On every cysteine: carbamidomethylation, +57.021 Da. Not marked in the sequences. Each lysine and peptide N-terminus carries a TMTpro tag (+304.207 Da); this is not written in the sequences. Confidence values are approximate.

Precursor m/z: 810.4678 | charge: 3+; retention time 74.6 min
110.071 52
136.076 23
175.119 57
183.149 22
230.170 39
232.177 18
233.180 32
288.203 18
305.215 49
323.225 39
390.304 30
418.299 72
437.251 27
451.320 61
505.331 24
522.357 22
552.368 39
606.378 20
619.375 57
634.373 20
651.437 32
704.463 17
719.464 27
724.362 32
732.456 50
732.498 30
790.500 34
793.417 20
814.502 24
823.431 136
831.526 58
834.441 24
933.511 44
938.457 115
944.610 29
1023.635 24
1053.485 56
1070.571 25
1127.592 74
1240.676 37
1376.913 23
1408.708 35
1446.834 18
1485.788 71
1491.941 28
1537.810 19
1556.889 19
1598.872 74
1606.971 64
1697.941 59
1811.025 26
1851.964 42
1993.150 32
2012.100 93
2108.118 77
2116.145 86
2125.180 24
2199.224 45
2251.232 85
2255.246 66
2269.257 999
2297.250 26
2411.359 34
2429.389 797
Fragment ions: 136.076 -> imm Y, 175.119 -> y1, 305.215 -> whole tag, 390.304 -> a1, 418.299 -> b1, 437.251 -> y3, 505.331 -> b2, 619.375 -> b3, 704.463 -> a4, 724.362 -> y6, 732.456 -> b4, 814.502 -> b5-NH3, 823.431 -> y7, 831.526 -> b5, 938.457 -> y8, 944.610 -> b6, 1053.485 -> y9, 1376.913 -> b7, 1485.788 -> y10, 1491.941 -> b8, 1598.872 -> y11, 1606.971 -> b9, 1697.941 -> y12, 1811.025 -> y13, 1993.150 -> b13, 2012.100 -> y15, 2429.389 -> p
Suggested sequence: ISNIVIKDDVASEVYR
Certainty: 99%
Other candidates: none close
Error: -0.3 ppm; Matched intensity: 48%; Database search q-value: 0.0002; Organism: Rattus norvegicus; Neutral mass: 2428.382 Da; Residues whose order the peaks leave open: A11-E13, V14-Y15

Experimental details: Biological source: Rattus norvegicus. Conditions of this sample: material: hippocampus; time: aged (70 weeks old at start); tmt mix: ethanol gavage and water gavage rats; fraction: 8. The protein sample was treated with trypsin for digestion. What were the spectra measured on? Q Exactive HF.